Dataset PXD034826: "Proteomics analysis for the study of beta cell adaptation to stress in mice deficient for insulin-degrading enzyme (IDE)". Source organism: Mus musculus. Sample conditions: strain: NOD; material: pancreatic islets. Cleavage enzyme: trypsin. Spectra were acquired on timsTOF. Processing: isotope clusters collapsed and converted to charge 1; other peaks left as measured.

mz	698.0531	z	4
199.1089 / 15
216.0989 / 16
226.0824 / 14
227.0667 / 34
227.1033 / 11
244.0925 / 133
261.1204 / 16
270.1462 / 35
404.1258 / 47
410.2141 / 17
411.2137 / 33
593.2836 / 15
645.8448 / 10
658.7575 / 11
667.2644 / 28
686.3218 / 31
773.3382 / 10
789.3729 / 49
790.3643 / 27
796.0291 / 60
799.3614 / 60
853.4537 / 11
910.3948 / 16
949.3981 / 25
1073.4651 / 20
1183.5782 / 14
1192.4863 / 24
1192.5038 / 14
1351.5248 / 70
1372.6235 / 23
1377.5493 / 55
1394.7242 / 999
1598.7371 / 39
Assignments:
mz,ion
773.3382,y(6)
910.3948,y(7)
1073.4651,y(8)
686.3218,y(12)++
799.3614,y(14)++
796.0291,y(21)+++
244.0925,b(2)
404.1258,b(3)
1192.4863,b(10)
790.3643,y(14)-H2O++
226.0824,b(2)-H2O
227.0667,b(2)-NH3
216.0989,a(2)
Suggested sequence: DQC[Carbamidomethyl]PGDRPEHPEAGGIYHC[Carbamidomethyl]H[Carbamidomethyl]NSAK, 0.35
Observed mass: 2788.183 Da